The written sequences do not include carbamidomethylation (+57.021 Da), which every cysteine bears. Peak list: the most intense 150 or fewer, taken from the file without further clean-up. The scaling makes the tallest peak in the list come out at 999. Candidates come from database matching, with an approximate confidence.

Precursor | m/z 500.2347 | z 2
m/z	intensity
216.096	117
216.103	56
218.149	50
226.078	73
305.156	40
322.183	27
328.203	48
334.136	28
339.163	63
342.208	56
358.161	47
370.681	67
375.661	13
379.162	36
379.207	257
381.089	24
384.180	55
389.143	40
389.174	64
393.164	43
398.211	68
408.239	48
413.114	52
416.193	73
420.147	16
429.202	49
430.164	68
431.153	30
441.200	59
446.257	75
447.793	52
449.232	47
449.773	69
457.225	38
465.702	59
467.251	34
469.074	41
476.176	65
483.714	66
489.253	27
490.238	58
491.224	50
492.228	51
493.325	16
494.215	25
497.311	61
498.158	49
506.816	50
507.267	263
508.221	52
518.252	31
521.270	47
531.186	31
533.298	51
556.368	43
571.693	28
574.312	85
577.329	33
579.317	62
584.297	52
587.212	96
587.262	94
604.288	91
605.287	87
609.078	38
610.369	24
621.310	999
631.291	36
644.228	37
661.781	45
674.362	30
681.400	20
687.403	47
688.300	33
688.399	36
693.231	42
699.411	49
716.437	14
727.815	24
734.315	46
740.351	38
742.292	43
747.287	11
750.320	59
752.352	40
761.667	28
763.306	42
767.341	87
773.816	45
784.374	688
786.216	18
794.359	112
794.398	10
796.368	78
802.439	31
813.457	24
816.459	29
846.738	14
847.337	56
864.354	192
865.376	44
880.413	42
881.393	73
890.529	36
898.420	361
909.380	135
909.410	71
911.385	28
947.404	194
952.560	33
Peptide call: TNYNQGFR
P(correct): 99%
Molecular formula: C43H62N14O14
Share of listed intensity explained: 42%
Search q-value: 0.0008
Peptide ends: one end was not made by the enzyme
Peaks accounted for:
mz,ion
216.096,b2
305.156,y2-NH3
322.183,y2
379.162,b3
379.207,y3
384.180,y6-NH3(2+)
441.200,y7-NH3(2+)
476.176,b4-NH3
489.253,y4-H2O
490.238,y4-NH3
491.224,parent-H2O(2+)
507.267,y4
604.288,y5-NH3
621.310,y5
767.341,y6-NH3
784.374,y6
881.393,y7-NH3
898.420,y7

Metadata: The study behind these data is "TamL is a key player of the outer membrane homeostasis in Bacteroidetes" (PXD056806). Material from Flavobacterium johnsoniae was analysed. Recorded for this sample: medium: CYE medium. Proteins were proteolysed with trypsin. Recorded on timsTOF Pro.